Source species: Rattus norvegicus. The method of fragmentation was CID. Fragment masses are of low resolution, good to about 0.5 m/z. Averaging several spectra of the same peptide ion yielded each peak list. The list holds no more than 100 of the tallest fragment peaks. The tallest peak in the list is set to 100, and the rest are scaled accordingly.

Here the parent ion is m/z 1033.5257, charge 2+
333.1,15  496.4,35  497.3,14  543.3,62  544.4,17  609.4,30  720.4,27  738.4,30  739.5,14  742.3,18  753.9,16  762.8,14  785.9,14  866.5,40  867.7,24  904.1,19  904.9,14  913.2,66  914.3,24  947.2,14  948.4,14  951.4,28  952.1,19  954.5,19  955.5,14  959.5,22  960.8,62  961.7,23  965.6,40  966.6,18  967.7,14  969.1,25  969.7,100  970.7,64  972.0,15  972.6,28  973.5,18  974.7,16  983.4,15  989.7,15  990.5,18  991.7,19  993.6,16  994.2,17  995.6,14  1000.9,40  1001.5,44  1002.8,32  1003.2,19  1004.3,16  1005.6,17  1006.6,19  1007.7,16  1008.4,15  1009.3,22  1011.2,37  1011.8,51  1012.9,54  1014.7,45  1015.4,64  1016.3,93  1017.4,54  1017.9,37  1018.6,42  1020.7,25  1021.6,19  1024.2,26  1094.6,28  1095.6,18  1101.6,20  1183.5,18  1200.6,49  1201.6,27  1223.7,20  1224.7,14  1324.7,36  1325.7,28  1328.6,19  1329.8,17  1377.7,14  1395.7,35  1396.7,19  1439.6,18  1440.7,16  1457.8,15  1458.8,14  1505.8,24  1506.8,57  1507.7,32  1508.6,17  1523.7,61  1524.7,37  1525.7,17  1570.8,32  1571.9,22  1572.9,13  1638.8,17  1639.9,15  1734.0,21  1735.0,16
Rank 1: KLWDQATEEVKEIYGEK - 0.99
PTMs: none
Chemical formula: C93H144N22O31
Monoisotopic mass: 2065.0368 Da
Protein match: Retinol dehydrogenase 7 (Rdh7, P55006)
Position in protein: 225-241
Organism: Rattus norvegicus
Order taken from the database: G15-K17
Peaks accounted for: y3 333.1; y4 496.4; y5 609.4; y6 738.4; y7 866.5; y8 965.6; y9 1094.6; y10 1223.7; y11 1324.7; y12 1395.7; y13 1523.7; y14 1638.8; y15^2 913.2; y16^2 969.7; b4 543.3; b6 742.3; b8 972.6; b9 1101.6; b10 1200.6; b11 1328.6; b12 1457.8; b13 1570.8; b14 1734.0; y6-H2O 720.4; y12-H2O 1377.7; y13-H2O 1505.8; b8-H2O 954.5; b10-NH3 1183.5; y4 iso1 497.3; b4 iso1 544.4; y6 iso1 739.5; y8 iso1 966.6; b8 iso1 973.5; y9 iso1 1095.6; b10 iso1 1201.6; y10 iso1 1224.7; y11 iso1 1325.7; y12 iso1 1396.7; b12 iso1 1458.8; y13 iso1 1524.7; b13 iso1 1571.9; y14 iso1 1639.9; b14 iso1 1735.0